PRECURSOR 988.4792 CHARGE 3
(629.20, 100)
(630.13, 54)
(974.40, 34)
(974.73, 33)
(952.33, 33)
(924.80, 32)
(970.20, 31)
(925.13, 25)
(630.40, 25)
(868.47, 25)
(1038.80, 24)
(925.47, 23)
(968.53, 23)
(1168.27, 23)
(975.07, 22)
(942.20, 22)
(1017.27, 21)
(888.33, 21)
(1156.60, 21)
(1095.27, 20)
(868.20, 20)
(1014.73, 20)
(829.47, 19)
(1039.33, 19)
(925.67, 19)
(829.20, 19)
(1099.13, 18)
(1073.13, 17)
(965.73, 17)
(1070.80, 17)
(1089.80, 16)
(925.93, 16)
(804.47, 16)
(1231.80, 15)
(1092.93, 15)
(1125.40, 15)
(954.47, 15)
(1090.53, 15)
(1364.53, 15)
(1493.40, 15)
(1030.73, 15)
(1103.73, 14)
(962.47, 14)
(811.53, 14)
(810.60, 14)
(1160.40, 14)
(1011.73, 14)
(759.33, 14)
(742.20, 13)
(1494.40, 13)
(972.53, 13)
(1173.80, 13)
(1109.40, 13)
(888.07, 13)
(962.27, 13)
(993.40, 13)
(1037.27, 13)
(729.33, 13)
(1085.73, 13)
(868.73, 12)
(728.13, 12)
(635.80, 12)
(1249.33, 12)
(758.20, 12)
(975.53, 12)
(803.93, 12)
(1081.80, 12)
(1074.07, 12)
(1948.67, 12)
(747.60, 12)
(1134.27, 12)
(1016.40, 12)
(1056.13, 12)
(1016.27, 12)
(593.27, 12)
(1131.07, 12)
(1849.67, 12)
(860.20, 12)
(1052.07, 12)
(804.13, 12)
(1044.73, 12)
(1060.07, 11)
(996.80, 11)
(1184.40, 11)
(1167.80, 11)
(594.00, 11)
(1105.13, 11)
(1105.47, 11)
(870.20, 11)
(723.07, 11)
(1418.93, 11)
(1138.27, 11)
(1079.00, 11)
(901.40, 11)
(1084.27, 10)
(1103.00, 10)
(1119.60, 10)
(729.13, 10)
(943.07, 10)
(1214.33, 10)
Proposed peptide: [+304.2071]-VDDEEDEDLEIELVEEEPPFLR, 60%
Precursor neutral mass: 2962.416 Da
Labelled peaks:
y5 629.20
y5 iso1 630.13
b11^2 803.93
b12^2 868.47
b13^2 924.80
y16-H2O^2 970.20
b14^2 974.40
y8 1016.40
b15^2 1039.33
b16^2 1103.73
b17^2 1168.27
b9 1364.53

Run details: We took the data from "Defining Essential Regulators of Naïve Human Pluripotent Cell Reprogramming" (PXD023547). Species of origin: Homo sapiens. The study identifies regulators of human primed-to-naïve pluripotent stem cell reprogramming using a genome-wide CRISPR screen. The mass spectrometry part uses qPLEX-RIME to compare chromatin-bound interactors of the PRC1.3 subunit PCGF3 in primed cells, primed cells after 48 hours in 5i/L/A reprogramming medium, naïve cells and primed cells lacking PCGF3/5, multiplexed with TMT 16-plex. Conditions of this sample: material: pluripotent stem cell chromatin; extract: anti-PCGF3+5 chromatin immunoprecipitation (RIME). Proteins were proteolysed with trypsin. MS/MS on Orbitrap Fusion Lumos, fragmentation by CID. Fragment m/z values are accurate only to about 0.5.